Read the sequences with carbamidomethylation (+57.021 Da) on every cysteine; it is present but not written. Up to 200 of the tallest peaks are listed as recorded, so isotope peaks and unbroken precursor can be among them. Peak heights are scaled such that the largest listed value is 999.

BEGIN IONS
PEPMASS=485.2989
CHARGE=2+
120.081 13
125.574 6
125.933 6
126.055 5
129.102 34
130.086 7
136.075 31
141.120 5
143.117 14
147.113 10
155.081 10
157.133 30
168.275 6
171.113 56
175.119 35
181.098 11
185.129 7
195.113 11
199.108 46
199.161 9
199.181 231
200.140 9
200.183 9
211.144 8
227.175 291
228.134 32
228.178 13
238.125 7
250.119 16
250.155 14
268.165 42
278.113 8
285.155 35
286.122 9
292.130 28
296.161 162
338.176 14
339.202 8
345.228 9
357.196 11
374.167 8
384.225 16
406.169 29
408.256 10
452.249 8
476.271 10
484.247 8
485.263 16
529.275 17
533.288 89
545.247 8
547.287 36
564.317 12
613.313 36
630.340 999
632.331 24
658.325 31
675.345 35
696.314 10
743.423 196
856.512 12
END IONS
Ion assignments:
- y1 +R, 175.12
- y3 +VA, 345.23
- y4 +M, 476.27
- y5 +G, 533.29
- y6 +P, 630.34
- y7 +L, 743.42
- y8 +L, 856.51
- b2 +LL, 227.18
- y6-17, 613.31
- a2, 199.18
- internal VA-28, 143.12
- internal PG, 155.08
- internal VA, 171.11
- internal LP, 211.14
- internal LPG, 268.17
- internal PGM, 286.12
- a2+i, 200.18
- b2+i, 228.18
Sequence: LLLPGMVAR
ID confidence: high, 99%
Modifications: none
Chemical formula: C44H80N12O10S
Theoretical neutral mass: 968.5841 Da
Share of listed intensity explained: 71%
Backbone bonds with an ion: 7 of 8
From protein: Inactive hydroxysteroid dehydrogenase-like protein 1 (LOC113501218, A0A7E5WBM6)
Order not fixed by the main ion series: V7-A8

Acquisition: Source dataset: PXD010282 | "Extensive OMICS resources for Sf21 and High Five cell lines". Species in the dataset: Spodoptera frugiperda and Trichoplusia ni. Experimental condition: strain: High Five; material: cells; extract: tryptic peptides, high pH reversed-phase prefractionated; method: MaxQuant Andromeda peak list, HCD FTMS. The proteins were cleaved with trypsin. Processing: isotope clusters collapsed and converted to charge 1; other peaks left as measured.